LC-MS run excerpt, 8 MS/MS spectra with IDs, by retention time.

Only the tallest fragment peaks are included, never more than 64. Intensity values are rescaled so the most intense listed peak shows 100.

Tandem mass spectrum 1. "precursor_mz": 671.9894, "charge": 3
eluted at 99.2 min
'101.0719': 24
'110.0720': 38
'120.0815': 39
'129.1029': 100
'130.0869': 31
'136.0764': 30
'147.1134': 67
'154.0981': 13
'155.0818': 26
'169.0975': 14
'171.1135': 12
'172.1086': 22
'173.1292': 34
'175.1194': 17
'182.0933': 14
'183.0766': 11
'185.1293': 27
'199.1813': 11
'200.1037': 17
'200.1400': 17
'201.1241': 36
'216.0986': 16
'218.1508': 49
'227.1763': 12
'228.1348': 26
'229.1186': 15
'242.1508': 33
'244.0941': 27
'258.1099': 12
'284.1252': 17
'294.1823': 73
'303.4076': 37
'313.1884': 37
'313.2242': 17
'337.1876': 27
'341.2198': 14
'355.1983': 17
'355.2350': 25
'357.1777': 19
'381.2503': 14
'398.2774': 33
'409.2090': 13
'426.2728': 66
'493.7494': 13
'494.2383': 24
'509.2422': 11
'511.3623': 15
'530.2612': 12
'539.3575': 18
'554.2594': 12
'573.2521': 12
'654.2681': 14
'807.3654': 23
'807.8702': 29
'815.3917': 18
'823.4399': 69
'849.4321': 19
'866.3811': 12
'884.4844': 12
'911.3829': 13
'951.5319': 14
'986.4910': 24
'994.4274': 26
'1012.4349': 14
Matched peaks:
y1 147.1134
y2 294.1823
y3 409.2090
y7 823.4399
y8 951.5319
y14^2 807.3654
b2 200.1037
y1-H2O 129.1029
y1-NH3 130.0869
b2-H2O 182.0933
b2-NH3 183.0766
b3-NH3 284.1252
b6-H2O 554.2594
a1 101.0719
a2 172.1086
internal PGFLD 530.2612
immonium F 120.0815
y14^2 isotope 807.8702
Top candidate: QATVGDC[Carbamidomethyl]NTDKPGFLDFK as its M+1 isotope (90%)
Source protein: Acyl-CoA binding protein 1, isoform A (Acbp1, Q9VLS4) | Precursor neutral mass: 2012.946 Da (M+1 peak)

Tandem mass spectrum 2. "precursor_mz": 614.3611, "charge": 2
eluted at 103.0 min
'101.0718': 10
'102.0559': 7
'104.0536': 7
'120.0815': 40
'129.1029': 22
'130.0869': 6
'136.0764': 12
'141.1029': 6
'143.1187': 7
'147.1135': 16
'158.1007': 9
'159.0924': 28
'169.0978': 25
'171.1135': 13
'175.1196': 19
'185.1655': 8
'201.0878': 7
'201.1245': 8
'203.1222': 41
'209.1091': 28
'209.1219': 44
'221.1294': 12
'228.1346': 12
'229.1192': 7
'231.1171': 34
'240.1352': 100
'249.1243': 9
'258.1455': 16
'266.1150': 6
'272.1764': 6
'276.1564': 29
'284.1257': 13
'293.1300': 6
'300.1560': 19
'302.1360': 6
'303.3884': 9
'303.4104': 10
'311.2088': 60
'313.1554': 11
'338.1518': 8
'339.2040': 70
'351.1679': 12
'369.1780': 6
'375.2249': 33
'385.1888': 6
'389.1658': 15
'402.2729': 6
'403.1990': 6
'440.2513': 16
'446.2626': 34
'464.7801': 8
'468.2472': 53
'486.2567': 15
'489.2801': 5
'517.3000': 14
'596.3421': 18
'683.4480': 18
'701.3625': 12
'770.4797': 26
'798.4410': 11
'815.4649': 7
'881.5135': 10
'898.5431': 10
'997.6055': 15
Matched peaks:
y1 147.1135
y4 402.2729
y7 683.4480
y8 770.4797
y9 898.5431
y10 997.6055
b2 231.1171
y1-H2O 129.1029
y1-NH3 130.0869
y9-NH3 881.5135
a2 203.1222
immonium Q 101.0718
immonium M 104.0536
Top candidate: MVVQSPLAGVVK (99%)
Precursor neutral mass: 1226.708 Da

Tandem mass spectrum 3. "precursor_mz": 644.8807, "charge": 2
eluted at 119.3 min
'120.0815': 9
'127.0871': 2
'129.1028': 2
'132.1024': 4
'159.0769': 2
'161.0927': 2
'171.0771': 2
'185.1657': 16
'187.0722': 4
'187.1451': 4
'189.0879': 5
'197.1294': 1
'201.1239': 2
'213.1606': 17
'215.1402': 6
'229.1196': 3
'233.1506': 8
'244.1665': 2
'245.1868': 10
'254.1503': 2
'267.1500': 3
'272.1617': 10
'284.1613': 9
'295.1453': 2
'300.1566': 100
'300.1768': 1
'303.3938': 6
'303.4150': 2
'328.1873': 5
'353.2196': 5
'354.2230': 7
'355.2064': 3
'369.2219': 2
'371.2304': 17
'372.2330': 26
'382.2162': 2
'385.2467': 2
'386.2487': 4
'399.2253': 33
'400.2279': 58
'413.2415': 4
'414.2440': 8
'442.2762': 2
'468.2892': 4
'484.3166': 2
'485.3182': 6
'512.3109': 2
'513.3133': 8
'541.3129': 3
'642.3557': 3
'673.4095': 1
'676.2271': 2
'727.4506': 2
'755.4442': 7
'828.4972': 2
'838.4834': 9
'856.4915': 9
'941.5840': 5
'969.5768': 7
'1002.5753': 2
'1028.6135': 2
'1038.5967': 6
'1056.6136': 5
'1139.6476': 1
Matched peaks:
y1 132.1024
y2 233.1506
b5 541.3129
b6 642.3557
b7 755.4442
b8 856.4915
b9 969.5768
b10 1056.6136
y2-H2O 215.1402
b7-H2O^2 369.2219
b8-H2O 838.4834
b10-H2O 1038.5967
b11-H2O 1139.6476
a5 513.3133
a7 727.4506
a8 828.4972
a9 941.5840
a10 1028.6135
Top candidate: LRDGVTLTLSTL (90%)
Source protein: Voltage-dependent anion-selective channel (porin, Q94920) | Precursor neutral mass: 1287.747 Da

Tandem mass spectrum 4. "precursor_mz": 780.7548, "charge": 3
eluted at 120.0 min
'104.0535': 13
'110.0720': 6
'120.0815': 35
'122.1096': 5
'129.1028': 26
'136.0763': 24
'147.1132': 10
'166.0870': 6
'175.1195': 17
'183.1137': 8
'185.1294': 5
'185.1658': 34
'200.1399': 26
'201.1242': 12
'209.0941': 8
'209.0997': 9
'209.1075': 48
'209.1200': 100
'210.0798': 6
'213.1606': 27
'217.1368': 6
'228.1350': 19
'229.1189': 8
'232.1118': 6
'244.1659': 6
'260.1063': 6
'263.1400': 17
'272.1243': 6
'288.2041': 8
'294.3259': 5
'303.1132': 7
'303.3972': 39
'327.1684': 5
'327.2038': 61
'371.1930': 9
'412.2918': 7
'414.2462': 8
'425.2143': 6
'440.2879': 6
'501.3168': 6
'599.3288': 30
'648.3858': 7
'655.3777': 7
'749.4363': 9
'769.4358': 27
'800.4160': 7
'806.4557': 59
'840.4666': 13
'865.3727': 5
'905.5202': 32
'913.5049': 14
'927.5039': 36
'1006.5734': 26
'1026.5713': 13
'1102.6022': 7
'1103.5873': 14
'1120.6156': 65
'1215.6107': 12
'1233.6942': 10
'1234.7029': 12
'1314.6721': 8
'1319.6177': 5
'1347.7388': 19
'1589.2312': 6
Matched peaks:
y1 175.1195
y4 414.2462
y6 599.3288
y8 769.4358
y9 840.4666
y10 927.5039
y11 1026.5713
b7 800.4160
b8 913.5049
b11 1215.6107
b12 1314.6721
y5-NH3^2 263.1400
b3-H2O 327.1684
immonium M 104.0535
Top candidate: KTDVQEVIMGNVVSAGLGQAPAR (90%)
Source protein: Acetyl-CoA acetyltransferase 1, isoform A (Acat1, Q9W3N9) | Precursor neutral mass: 2339.243 Da

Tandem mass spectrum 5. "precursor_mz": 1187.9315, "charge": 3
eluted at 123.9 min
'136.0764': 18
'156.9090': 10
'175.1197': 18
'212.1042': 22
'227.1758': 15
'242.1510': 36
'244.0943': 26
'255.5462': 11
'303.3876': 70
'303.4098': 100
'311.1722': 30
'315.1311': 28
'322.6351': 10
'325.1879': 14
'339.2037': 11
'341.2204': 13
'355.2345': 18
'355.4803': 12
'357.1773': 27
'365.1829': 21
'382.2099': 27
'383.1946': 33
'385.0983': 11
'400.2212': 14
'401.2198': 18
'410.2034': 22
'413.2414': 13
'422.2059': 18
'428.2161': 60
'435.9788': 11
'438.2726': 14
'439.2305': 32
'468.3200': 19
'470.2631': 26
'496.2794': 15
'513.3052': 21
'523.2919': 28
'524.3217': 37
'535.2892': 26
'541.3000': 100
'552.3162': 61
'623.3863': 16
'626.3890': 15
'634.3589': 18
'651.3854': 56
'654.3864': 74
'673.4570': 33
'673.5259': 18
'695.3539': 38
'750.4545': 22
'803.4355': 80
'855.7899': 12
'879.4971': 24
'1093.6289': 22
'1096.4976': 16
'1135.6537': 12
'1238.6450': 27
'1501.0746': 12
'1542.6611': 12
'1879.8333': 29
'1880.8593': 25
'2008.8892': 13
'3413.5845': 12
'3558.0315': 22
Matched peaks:
b2 212.1042
b3 311.1722
b4 382.2099
b5 439.2305
b6 552.3162
b7 651.3854
b8 750.4545
b9 879.4971
y7-H2O^2 401.2198
b4-NH3 365.1829
b5-NH3 422.2059
b6-NH3 535.2892
b7-NH3 634.3589
a6 524.3217
a7 623.3863
internal AGI 242.1510
internal EGG 244.0943
internal NEA 315.1311
internal PVAG 325.1879
internal PIQ 339.2037
internal VAGI 341.2204
internal SLQA 400.2212
internal PVAGI 438.2726
Top candidate: NPVAGIVVEPIQSEGGDNEASPEFFRSLQAIC[Carbamidomethyl]K as its M+3 isotope (85%)
Precursor neutral mass: 3560.773 Da (M+3 peak)

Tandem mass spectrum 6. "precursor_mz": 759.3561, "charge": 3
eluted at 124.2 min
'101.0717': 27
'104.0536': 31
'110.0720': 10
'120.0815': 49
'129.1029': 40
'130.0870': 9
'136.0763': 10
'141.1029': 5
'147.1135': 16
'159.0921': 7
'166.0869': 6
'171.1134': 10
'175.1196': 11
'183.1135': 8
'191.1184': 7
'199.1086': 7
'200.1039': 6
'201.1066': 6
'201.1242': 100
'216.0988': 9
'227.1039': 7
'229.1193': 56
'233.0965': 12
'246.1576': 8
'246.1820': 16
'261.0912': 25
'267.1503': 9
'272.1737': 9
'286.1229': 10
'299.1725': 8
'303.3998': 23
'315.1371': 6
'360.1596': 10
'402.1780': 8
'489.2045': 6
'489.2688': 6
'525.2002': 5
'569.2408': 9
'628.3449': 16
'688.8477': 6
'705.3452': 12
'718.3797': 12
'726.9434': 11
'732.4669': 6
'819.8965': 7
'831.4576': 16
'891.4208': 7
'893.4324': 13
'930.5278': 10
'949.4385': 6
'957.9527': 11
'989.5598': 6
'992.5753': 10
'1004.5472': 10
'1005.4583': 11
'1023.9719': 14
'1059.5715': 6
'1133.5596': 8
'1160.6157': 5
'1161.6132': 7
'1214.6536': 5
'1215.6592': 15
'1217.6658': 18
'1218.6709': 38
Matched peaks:
y1 147.1135
y2 246.1820
y4 489.2688
y6 705.3452
y7 891.4208
y8 1005.4583
y9 1133.5596
y11^2 688.8477
y13^2 819.8965
y14^2 893.4324
y15^2 957.9527
b2 229.1193
b3 360.1596
b4 489.2045
y1-H2O 129.1029
y1-NH3 130.0870
y15-NH3^2 949.4385
a2 201.1242
internal ME-CO 233.0965
internal ME 261.0912
internal FFDD 525.2002
immonium M 104.0536
immonium F 120.0815
immonium W 159.0921
Top candidate: DLMEFFDDKKNWSENEVK as its M+2 isotope (99%)
Source protein: Large ribosomal subunit protein uL29m (mRpL47, Q8T3V6) | Precursor neutral mass: 2275.046 Da (M+2 peak)

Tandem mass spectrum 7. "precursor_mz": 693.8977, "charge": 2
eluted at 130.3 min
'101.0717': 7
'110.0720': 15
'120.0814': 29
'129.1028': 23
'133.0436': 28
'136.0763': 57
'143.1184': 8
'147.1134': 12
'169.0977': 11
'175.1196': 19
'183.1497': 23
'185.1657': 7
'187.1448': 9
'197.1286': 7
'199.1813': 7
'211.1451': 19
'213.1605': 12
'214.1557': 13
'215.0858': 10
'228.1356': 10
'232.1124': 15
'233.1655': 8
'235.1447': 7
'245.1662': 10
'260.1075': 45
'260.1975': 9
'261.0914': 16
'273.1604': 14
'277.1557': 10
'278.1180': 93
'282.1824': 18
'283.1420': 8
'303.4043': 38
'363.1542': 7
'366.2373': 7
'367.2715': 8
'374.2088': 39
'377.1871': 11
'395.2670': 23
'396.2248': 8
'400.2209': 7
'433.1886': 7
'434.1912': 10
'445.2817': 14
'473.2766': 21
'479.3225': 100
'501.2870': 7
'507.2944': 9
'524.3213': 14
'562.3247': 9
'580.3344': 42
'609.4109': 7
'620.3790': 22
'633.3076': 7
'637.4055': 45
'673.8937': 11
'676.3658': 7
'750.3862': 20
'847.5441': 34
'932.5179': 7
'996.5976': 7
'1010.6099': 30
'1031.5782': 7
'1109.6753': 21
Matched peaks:
y2 278.1180
y3 377.1871
y6 750.3862
b5 524.3213
b6 637.4055
b8 847.5441
b9 1010.6099
b10 1109.6753
y2-H2O 260.1075
b5-NH3 507.2944
b6-NH3 620.3790
a6 609.4109
internal PAL 282.1824
internal NPA 283.1420
internal PLY 374.2088
internal PALI 395.2670
internal NPAL 396.2248
internal PLYV 473.2766
internal PLYVC[Carbamidomethyl] 633.3076
immonium C(cam) 133.0436
immonium Y 136.0763
Top candidate: KNPALIPLYVC[Carbamidomethyl]V (90%)
Source protein: GEO09626p1 (ND-MLRQ, Q8SYJ2) | Precursor neutral mass: 1385.781 Da

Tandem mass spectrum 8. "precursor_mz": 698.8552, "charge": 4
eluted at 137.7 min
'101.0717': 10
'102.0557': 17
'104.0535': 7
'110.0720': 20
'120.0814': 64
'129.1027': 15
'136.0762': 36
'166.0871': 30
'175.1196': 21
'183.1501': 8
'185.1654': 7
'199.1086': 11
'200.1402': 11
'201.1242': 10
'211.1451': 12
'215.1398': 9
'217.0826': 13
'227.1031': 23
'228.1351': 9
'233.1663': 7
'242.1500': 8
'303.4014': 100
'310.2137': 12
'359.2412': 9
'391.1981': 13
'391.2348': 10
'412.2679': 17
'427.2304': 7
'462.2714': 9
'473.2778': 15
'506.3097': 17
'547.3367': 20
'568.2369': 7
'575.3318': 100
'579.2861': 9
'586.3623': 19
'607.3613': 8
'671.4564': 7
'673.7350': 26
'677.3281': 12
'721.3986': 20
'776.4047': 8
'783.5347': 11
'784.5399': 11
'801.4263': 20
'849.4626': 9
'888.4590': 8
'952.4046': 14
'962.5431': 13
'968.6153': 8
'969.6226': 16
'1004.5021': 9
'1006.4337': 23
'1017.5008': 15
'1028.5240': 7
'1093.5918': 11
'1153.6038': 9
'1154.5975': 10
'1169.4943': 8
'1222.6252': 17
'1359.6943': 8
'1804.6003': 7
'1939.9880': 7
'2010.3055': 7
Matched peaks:
y1 175.1196
y3 359.2412
y4 506.3097
y5 607.3613
y6 721.3986
y7 849.4626
y8 962.5431
y9 1093.5918
y10 1222.6252
y11 1359.6943
b4 412.2679
b5 575.3318
b7 801.4263
b8 888.4590
b9 1017.5008
a5 547.3367
internal PE-CO 199.1086
internal LS 201.1242
internal ES 217.0826
internal PE 227.1031
internal LQ 242.1500
immonium Q 101.0717
immonium E 102.0557
immonium M 104.0535
immonium H 110.0720
immonium F 120.0814
immonium Y 136.0762
Top candidate: RLAAYPESELSDVHEMLQNTFLAR as its M+2 isotope (99%)
Source protein: von Willebrand factor A domain-containing protein 8 (c12.2, M9PHH0) | Precursor neutral mass: 2791.392 Da (M+2 peak)

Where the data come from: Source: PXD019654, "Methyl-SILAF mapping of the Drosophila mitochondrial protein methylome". The origin of the sample is Drosophila melanogaster. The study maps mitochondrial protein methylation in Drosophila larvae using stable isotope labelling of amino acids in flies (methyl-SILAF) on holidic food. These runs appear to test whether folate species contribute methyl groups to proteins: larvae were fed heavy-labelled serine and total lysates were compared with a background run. Digestion protease: trypsin. Fragmentation: HCD.